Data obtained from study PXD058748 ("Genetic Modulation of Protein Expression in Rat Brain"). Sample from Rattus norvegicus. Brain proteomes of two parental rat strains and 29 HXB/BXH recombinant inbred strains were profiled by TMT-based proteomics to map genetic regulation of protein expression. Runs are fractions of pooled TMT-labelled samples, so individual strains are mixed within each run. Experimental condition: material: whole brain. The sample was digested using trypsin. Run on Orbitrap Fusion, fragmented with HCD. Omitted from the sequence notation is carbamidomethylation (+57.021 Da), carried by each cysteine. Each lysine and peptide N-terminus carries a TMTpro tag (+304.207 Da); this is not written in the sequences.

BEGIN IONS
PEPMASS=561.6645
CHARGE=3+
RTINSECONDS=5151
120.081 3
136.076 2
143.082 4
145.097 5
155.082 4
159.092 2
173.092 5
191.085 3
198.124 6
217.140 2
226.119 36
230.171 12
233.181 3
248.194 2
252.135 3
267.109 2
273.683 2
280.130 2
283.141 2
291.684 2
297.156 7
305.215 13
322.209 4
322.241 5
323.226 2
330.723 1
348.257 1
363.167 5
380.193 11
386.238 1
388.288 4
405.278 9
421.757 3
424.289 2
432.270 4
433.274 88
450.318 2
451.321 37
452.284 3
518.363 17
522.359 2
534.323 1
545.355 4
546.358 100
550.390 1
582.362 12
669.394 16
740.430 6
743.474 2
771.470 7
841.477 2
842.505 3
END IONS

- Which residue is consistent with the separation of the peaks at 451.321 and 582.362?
  The distance between the peaks is 131.041, which fits the residue mass of methionine (M), 131.040.

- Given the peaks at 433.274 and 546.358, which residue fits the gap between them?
  The gap comes to 113.084. The residue that fits is leucine or isoleucine (L/I), residue mass 113.084.

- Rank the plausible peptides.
  - QIPQATASMK (confidence 99%)

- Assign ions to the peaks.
  145.10 internal AT-CO
155.08 internal AT-H2O
173.09 internal AT
198.12 internal PQ-CO
226.12 internal PQ
291.68 y2++
297.16 internal PQA
305.22 tag ion
405.28 a1+
433.27 b1+
451.32 y1+
518.36 a2+
546.36 b2+
582.36 y2+
669.39 y3+
740.43 y4+
743.47 a4+
771.47 b4+
841.48 y5+
842.51 b5+

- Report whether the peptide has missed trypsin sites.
  There are none.

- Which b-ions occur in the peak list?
  b1, b2, b4 and b5.

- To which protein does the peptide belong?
  D-3-phosphoglycerate dehydrogenase (Phgdh, O08651), residues 120 to 129.

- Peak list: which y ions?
  y1, y2, y3, y4 and y5.